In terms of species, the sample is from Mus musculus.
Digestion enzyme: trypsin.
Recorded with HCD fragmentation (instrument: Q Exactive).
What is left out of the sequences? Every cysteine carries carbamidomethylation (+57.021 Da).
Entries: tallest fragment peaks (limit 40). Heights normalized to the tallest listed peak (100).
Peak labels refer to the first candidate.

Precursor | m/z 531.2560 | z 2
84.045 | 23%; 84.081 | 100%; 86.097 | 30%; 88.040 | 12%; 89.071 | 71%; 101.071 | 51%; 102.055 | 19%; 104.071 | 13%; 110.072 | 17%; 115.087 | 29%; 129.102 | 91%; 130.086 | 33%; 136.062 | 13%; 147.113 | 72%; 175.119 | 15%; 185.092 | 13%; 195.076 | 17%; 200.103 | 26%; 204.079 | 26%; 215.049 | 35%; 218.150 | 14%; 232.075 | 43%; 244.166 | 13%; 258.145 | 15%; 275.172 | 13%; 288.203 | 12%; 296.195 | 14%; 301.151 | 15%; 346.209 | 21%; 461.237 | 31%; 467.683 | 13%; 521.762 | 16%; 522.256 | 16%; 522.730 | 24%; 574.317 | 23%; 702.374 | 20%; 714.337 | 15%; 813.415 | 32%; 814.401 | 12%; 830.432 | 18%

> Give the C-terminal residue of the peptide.
Lysine, K.

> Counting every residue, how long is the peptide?
9 residues.

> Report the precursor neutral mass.
Take the m/z, subtract 1.00728, multiply what remains by 2, and you get 1060.497 Da.

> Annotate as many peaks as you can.
84.045 imm Q-17, 84.081 imm K-17, 86.097 imm L/I, 88.040 imm D, 101.071 imm Q, 129.102 y1-18, 130.086 y1-17, 147.113 y1, 204.079 a2, 232.075 b2, 258.145 y2-17, 275.172 y2, 346.209 y3, 461.237 y4, 522.256 parent-18^2, 574.317 y5, 702.374 y6, 813.415 y7-17, 830.432 y7

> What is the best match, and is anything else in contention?
ACQQLDAQK
Certainty: 0.99

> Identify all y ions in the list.
y1, y2, y3, y4, y5, y6 and y7.

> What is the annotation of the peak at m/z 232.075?
The peak at m/z 232.075 is b2: the first 2 residues (AC), charge 1+.